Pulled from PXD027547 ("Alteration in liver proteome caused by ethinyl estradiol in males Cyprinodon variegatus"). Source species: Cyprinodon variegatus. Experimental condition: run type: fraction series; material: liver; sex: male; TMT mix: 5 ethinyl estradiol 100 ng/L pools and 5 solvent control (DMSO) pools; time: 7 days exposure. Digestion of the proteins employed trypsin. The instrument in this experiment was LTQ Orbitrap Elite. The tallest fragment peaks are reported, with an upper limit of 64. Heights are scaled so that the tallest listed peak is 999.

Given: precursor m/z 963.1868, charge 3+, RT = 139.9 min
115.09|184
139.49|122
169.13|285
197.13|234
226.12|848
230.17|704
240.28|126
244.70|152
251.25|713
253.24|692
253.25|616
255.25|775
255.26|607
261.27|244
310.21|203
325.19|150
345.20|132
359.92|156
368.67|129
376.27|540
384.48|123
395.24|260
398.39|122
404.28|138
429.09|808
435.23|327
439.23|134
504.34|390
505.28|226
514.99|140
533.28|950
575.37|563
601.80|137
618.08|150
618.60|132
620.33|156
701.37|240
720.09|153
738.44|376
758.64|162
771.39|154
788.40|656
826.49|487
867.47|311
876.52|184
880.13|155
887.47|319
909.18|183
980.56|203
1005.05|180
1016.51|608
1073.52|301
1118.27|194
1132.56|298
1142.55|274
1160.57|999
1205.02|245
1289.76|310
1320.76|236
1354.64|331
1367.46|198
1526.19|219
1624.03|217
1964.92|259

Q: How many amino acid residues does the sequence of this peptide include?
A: 23 residues in total.

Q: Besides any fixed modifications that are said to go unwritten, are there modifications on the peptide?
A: The answer is yes: a TMT 6/10/11-plex tag on the N-terminus and a TMT 6/10/11-plex tag on K23.

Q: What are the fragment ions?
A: 230.17 [tag ion], 310.21 [PVL internal], 325.19 [PQV internal], 376.27 [y1], 439.23 [PQVN internal], 504.34 [y2], 505.28 [a3], 533.28 [b3], 575.37 [y3], 701.37 [b5], 738.44 [y4], 788.40 [b6], 867.47 [y5], 887.47 [b7], 980.56 [y6], 1016.51 [b8], 1073.52 [b9], 1142.55 [b10-H2O], 1160.57 [b10], 1289.76 [y9]

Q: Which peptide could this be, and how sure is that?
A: [TMT6plex]-SSEPASVEGSPQVNPVLLEYAQK[TMT6plex]
Estimated confidence: 99%